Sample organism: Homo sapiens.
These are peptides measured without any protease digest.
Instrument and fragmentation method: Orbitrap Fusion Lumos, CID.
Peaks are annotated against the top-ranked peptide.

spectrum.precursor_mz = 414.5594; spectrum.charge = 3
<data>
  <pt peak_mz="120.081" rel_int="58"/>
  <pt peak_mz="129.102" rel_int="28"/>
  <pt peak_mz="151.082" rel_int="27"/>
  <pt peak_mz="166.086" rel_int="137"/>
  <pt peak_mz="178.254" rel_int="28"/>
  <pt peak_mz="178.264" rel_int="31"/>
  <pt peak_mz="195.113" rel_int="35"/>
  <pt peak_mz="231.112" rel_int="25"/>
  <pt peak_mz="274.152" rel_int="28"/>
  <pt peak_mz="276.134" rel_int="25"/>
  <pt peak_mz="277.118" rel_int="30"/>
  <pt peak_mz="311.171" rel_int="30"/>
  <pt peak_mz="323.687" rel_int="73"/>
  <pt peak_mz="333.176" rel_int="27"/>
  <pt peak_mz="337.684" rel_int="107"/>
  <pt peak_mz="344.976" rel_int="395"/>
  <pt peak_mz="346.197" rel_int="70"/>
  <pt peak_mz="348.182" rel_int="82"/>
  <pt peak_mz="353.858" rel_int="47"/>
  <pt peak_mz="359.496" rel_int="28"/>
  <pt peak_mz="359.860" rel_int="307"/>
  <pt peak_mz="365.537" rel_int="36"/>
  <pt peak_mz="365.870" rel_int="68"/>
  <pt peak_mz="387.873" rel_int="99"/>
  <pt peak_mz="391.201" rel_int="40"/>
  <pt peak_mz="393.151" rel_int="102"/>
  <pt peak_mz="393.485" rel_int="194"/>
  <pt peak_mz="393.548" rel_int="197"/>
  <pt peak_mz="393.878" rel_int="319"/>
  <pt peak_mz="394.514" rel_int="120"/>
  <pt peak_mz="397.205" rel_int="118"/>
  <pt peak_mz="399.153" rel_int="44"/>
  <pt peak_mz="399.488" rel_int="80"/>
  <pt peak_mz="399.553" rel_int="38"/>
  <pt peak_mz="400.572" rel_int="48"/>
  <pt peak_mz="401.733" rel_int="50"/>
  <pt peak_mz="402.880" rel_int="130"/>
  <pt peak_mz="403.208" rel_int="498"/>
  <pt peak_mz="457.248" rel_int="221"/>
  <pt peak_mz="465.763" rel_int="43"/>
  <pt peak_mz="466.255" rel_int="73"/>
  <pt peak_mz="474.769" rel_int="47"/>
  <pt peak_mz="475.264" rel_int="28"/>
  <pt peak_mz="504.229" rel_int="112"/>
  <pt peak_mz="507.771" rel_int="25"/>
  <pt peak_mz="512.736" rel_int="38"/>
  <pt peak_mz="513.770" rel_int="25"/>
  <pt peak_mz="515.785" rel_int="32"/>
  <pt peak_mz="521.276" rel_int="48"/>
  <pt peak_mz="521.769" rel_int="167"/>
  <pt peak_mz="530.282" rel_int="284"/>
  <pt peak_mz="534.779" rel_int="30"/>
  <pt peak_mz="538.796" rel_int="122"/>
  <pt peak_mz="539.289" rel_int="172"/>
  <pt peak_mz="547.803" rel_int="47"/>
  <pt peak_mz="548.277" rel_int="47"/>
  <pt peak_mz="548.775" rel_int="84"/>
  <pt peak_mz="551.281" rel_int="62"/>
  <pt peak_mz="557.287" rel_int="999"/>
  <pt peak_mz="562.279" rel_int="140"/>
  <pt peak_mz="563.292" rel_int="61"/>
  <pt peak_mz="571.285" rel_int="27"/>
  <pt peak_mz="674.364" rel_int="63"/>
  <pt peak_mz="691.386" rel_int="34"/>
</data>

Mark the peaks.
166.086 y1; 551.281 y4; 513.770 y8++; 557.287 y9++; 691.386 b6; 346.197 b6++; 474.769 b8++; 538.796 b9++; 276.134 y2-H2O; 277.118 y2-NH3; 548.277 y9-H2O++; 548.775 y9-NH3++; 674.364 b6-NH3; 337.684 b6-NH3++; 401.733 b7-NH3++; 465.763 b8-H2O++; 466.255 b8-NH3++; 530.282 b9-NH3++; 120.081 immonium F

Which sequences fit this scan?
KSRGYVKEQF (confidence 99%)